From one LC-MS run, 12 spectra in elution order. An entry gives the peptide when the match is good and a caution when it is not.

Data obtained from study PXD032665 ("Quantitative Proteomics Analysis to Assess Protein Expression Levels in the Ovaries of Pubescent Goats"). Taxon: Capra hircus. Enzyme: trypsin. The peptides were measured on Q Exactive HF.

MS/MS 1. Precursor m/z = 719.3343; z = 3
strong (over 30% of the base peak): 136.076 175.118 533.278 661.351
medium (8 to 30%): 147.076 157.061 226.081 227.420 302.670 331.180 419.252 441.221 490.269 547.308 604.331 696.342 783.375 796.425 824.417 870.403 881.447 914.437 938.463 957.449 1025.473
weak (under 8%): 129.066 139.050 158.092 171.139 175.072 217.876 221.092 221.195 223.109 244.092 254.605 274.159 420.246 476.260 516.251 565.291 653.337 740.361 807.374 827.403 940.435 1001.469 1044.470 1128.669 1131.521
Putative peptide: [+304.2054]-NQGGYGGSSSSSSYGSGR[+0.9840]R
Confidence: high
Formula: C79[13C]7H134N29[15N]O35
Calculated monoisotopic mass: 2154.9833 Da
Share of listed intensity explained: 71%
Backbone bonds with an ion: 16 of 18
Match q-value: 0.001
Interpreted peaks:
136.076  Y immonium
147.076  int SS-CO
157.061  int SS-H2O
158.092  y1-NH3
175.072  int SS
175.118  y1
221.092  int GY
419.252  b1
476.260  y4
516.251  y5-NH3
533.278  y5
547.308  b2
604.331  b3
661.351  b4
696.342  y6
783.375  y7
796.425  a5
824.417  b5
870.403  y8
881.447  b6
938.463  b7
957.449  y9
1044.470  y10
1131.521  y11

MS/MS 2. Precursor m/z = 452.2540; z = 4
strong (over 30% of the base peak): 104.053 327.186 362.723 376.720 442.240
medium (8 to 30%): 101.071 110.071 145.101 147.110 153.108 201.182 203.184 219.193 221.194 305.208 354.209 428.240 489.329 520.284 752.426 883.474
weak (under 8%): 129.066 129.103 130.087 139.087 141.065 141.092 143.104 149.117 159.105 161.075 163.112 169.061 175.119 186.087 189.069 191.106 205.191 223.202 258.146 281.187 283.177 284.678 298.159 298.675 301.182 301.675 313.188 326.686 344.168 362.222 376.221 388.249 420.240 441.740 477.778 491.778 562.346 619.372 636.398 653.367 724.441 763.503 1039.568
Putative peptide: [+304.2054]-YQGVMVGMGQK[+304.2054]
Confidence: moderate
Interpreted peaks:
101.071  Q immonium
104.053  M immonium
562.346  y2-NH3
619.372  y3-NH3
636.398  y3
653.367  b3
724.441  a4
752.426  b4
883.474  b5
1039.568  b7

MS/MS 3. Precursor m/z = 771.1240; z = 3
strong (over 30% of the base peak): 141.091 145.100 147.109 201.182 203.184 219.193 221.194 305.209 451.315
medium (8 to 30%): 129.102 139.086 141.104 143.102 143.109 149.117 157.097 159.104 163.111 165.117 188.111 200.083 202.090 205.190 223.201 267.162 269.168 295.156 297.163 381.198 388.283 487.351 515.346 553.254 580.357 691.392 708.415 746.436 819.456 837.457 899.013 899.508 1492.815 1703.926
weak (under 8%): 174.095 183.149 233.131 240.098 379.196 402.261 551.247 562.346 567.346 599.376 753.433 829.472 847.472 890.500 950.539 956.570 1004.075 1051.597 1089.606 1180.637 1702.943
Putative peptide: [+304.2054]-PLPSK[+304.2054]ETIEQEK[+304.2054]
Confidence: very high
Formula: C82[13C]21H175N24[15N]3O31
Calculated monoisotopic mass: 2310.3563 Da
Share of listed intensity explained: 24%
Backbone bonds with an ion: 8 of 11
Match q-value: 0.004
Interpreted peaks:
305.209  cleaved tag
402.261  b1
451.315  y1
487.351  a2
515.346  b2
562.346  y2-H2O
580.357  y2
691.392  y3-NH3
708.415  y3
837.457  y4
890.500  y10-NH3++
899.013  y10++
899.508  y10++ M+1
950.539  y5
1180.637  y7

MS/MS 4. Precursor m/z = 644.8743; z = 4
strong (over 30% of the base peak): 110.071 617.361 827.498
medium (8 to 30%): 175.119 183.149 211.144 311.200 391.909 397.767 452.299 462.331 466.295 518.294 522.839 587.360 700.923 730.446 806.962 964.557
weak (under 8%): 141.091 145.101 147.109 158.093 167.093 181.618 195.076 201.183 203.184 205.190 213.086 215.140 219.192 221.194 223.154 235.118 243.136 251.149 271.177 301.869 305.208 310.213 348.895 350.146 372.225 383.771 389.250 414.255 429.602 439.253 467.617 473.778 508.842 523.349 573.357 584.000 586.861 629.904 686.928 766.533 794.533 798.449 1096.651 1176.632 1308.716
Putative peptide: [+304.2054]-K[+304.2054]H[+57.0215]LEINPDHPIVETLR
Confidence: high
Formula: C101[13C]14H190N32[15N]2O32
Calculated monoisotopic mass: 2575.4696 Da
Share of listed intensity explained: 76%
Backbone bonds with an ion: 12 of 15
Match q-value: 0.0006
Interpreted peaks:
110.071  H immonium
158.093  y1-NH3
175.119  y1
183.149  int PI-CO
211.144  int PI
213.086  int PD
215.140  int TL
235.118  int HP
271.177  y2-NH3
310.213  int PIV
311.200  b2+++
348.895  b3+++
350.146  int PDH
372.225  y3-NH3
389.250  y3
391.909  b4+++
414.255  y7++
429.602  b5+++
439.253  int PIVE
466.295  b2++
467.617  b6+++
473.778  y8-H2O++
518.294  y4
522.839  b3++
584.000  b9+++
587.360  b4++
617.361  y5
700.923  b6++
730.446  y6
798.449  b8-NH3++
806.962  b8++
827.498  y7
964.557  y8
1176.632  y10

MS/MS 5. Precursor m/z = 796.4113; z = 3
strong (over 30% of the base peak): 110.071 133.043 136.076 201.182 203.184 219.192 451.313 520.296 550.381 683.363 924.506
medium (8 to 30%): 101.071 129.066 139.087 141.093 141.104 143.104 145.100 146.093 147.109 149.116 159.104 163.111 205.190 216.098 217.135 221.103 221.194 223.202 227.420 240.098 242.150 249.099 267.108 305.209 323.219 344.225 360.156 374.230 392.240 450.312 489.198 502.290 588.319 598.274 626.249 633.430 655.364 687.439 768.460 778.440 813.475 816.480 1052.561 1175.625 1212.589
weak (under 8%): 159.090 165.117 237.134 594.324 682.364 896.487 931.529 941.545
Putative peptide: [+304.2054]-SQYLQQC[+57.0215]PFDEHVK[+304.2054]
Confidence: very high
Formula: C92[13C]14H163N27[15N]2O31S
Calculated monoisotopic mass: 2386.2201 Da
Share of listed intensity explained: 53%
Backbone bonds with an ion: 10 of 13
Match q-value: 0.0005
Interpreted peaks:
101.071  Q immonium
110.071  H immonium
133.043  C(cam) immonium
136.076  Y immonium
237.134  int HV
267.108  int EH
305.209  cleaved tag
344.225  y3++
392.240  b1
451.313  y1
489.198  int PFDE
502.290  b2-H2O
520.296  b2
550.381  y2
588.319  y7++
626.249  int PFDEH
655.364  a3
683.363  b3
687.439  y3
778.440  b4-H2O
816.480  y4
924.506  b5
1052.561  b6
1175.625  y7
1212.589  b7

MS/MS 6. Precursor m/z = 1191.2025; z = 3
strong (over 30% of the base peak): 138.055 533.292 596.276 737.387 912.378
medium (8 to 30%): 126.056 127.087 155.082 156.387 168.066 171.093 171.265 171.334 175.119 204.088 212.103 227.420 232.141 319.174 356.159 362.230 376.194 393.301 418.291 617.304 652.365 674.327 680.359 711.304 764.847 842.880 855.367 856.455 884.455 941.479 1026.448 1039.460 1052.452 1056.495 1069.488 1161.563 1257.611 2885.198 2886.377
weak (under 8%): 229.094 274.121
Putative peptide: [+304.2054]-GGNFGFGDSRGGGGNFGPGPGSN[+0.9840]FRGGSDGYGSGR at M+1
Confidence: low
Runners-up: [+304.2054]-GGNFGFGDSRGGGGNFGPGPGSNFRGGSDGYGSGR at M+2 [very low]; [+304.2054]-GGNFGFGDSRGGGGN[+0.9840]FGPGPGSNFRGGSDGYGSGR at M+1 [very low]
The 1 Da shift has two readings: isotope or deamidation.
Interpreted peaks (first sequence):
127.087  int GP-CO
155.082  int GP
175.119  y1
212.103  int GPG
229.094  int GGN
232.141  y2
319.174  y3
356.159  y7++
362.230  b1
376.194  y4
533.292  b3
596.276  y6
680.359  b4
711.304  y7
737.387  b5
855.367  y9
856.455  a6
884.455  b6
912.378  y10
941.479  b7
1039.460  b8-NH3
1056.495  b8

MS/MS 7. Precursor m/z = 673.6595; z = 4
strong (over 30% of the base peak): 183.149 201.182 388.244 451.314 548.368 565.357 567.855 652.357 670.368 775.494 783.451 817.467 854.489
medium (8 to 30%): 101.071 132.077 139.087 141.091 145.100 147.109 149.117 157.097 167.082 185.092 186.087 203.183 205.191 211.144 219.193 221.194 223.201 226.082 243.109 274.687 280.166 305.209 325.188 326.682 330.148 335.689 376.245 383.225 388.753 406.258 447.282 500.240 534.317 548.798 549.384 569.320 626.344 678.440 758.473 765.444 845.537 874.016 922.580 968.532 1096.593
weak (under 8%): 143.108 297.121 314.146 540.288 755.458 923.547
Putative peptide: [+304.2054]-AASPAK[+304.2054]PSSLDLVPSLPK[+304.2054] at M+1
Confidence: very high
Formula: C101[13C]21H208N29[15N]3O34
Calculated monoisotopic mass: 2689.6146 Da
Share of listed intensity explained: 22%
Backbone bonds with an ion: 9 of 17
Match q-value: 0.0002
Source protein: Synaptopodin (SYNPO, A0A452FVS2)
Taxon: Capra hircus
Interpreted peaks:
274.687  y2++
305.209  cleaved tag
376.245  b1
447.282  b2
451.314  y1
534.317  b3
548.368  y2
567.855  b6++
817.467  b11++
845.537  y5
874.016  b12++
923.547  b13++

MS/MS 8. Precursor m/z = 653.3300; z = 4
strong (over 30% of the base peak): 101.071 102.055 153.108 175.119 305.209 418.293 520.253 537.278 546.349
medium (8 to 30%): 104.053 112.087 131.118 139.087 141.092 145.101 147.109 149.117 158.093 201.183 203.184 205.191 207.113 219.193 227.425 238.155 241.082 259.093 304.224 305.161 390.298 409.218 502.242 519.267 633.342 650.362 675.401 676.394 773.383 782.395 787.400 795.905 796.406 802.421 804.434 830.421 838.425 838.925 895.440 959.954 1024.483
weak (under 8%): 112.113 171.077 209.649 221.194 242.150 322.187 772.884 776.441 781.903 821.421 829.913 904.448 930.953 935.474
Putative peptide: [+304.2054]-LQEEMLQREEAEST[-18.0106]LQSFR
Confidence: low
Runners-up: [+304.2054]-LQEEMLQREEAES[-18.0106]TLQSFR [very low]; [+304.2054]-LQEEMLQREEAE[-18.0106]STLQSFR [very low]
The fragments leave the site open.
Source protein: Vimentin (VIM, A0A8C2RW95)
Taxon: Capra hircus
Interpreted peaks (first sequence):
101.071  Q immonium
102.055  E immonium
104.053  M immonium
112.087  R-NH3 immonium
158.093  y1-NH3
171.077  int ST[-18.0106]
175.119  y1
241.082  int EE-H2O
242.150  int LQ
259.093  int EE
305.161  y2-NH3
322.187  y2
390.298  a1
409.218  y3
418.293  b1
502.242  y9-NH3++
519.267  y4-H2O
520.253  y4-NH3
537.278  y4
546.349  b2
633.342  y5-NH3
650.362  y5
675.401  b3
772.884  y13-H2O++
773.383  y13-NH3++
776.441  a4
787.400  b4-NH3
795.905  b10++
796.406  b10++ M+1
802.421  y7-H2O
804.434  b4
829.913  y14-NH3++
830.421  y14-NH3++ M+1
838.425  y14++
838.925  y14++ M+1
895.440  y15-NH3++
930.953  b13-NH3++
935.474  b5
959.954  y16-NH3++
1024.483  y17-NH3++

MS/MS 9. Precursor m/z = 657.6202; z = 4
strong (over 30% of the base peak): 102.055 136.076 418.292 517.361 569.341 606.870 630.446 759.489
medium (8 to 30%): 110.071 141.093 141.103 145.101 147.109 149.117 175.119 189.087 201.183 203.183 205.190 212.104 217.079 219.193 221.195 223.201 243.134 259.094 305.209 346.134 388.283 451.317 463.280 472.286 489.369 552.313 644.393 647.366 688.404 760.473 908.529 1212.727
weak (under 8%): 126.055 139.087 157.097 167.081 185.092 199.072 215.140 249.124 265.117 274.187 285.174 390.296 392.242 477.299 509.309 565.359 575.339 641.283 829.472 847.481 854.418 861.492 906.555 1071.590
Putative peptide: [+304.2054]-LVIEFSEEYPNK[+304.2054]PPTVR at M+1
Confidence: very high
Formula: C107[13C]14H192N28[15N]2O34
Calculated monoisotopic mass: 2625.4628 Da
Share of listed intensity explained: 64%
Backbone bonds with an ion: 11 of 16
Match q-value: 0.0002
Source protein: E2 ubiquitin-conjugating enzyme (UBE2B, A0A452F1F4)
Taxon: Capra hircus
Interpreted peaks:
102.055  E immonium
136.076  Y immonium
175.119  y1
189.087  int SE-CO
199.072  int SE-H2O
212.104  int PN
215.140  int IE-CO
217.079  int SE
243.134  int IE
259.094  int EE
274.187  y2
285.174  y5++
390.296  a1
418.292  b1
472.286  y4
489.369  a2
517.361  b2
552.313  y5-NH3
569.341  y5
606.870  y8++
630.446  b3
688.404  y9++
759.489  b4
906.555  b5
1212.727  y8

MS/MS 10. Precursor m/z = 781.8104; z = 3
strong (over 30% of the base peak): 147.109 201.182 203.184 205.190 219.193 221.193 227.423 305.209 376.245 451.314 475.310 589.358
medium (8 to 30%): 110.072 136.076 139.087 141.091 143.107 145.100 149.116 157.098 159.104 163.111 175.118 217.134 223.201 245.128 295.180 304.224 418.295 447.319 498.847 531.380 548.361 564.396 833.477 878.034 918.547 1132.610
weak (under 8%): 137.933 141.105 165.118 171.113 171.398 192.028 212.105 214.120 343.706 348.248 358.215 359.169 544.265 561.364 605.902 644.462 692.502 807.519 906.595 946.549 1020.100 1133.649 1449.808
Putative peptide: [+304.2054]-AVNPFLADVDK[+304.2054]LK[+304.2054] at M+1
Confidence: very high
Formula: C87[13C]21H180N25[15N]3O28
Calculated monoisotopic mass: 2341.4137 Da
Share of listed intensity explained: 35%
Backbone bonds with an ion: 9 of 12
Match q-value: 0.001
Source protein: Cytoskeleton-associated protein 5 (CKAP5, A0A8C2S3Q1)
Taxon: Capra hircus
Interpreted peaks:
305.209  cleaved tag
348.248  a1
359.169  int NPF
376.245  b1
447.319  a2
451.314  y1
475.310  b2
498.847  y3++
561.364  a3
564.396  y2
589.358  b3
605.902  y5++
833.477  b5
946.549  b6
1132.610  b8

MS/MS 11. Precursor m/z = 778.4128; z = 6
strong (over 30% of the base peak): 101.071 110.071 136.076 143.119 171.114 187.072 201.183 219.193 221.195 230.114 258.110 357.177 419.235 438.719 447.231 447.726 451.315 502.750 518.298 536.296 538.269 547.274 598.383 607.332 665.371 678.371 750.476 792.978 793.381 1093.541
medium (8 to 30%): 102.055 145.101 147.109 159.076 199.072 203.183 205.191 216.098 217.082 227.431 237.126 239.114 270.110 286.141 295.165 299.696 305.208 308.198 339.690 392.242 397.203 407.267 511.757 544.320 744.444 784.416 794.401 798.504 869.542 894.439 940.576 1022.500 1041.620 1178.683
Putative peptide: [+304.2054]-SGSAADTQAVADAVTYQLGFHSIELNEPPLVHTAASLFK[+304.2054] at M+1
Confidence: moderate
Runners-up: [+304.2054]-SGSAADTQAVADAVTYQLGFHSIELN[+0.9840]EPPLVHTAASLFK[+304.2054] [very low]
The 1 Da shift has two readings: isotope or deamidation.
Source protein: Proteasome subunit beta (PSMB6, A0A452FSD2)
Taxon: Capra hircus
Interpreted peaks (first sequence):
101.071  Q immonium
102.055  E immonium
110.071  H immonium
136.076  Y immonium
216.098  int GSA
230.114  int SAA
258.110  int AAD
286.141  int VAD
299.696  y2++
308.198  int PPL
357.177  int ELN
392.242  b1
407.267  int PPLV
451.315  y1
536.296  b3
544.320  int PPLVH
598.383  y2
607.332  b4
678.371  b5
744.444  y11++
792.978  y12++
798.504  y4
869.542  y5
894.439  b7
940.576  y6
1022.500  b8
1041.620  y7
1093.541  b9
1178.683  y8

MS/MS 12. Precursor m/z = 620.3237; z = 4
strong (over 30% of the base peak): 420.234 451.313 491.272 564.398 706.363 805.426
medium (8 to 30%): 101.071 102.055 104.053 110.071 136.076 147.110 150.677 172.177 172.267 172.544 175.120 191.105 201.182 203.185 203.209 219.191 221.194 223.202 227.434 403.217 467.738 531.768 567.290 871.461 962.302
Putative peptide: [+304.2054]-N[+0.9840]ATNVEQAFMTMAAEIK[+304.2054]
Confidence: high
Formula: C93[13C]14H176N26[15N]2O34S2
Calculated monoisotopic mass: 2477.2756 Da
Share of listed intensity explained: 49%
Backbone bonds with an ion: 6 of 16
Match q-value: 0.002
Interpreted peaks:
101.071  Q immonium
102.055  E immonium
104.053  M immonium
420.234  b1
451.313  y1
491.272  b2
564.398  y2
706.363  b4
805.426  b5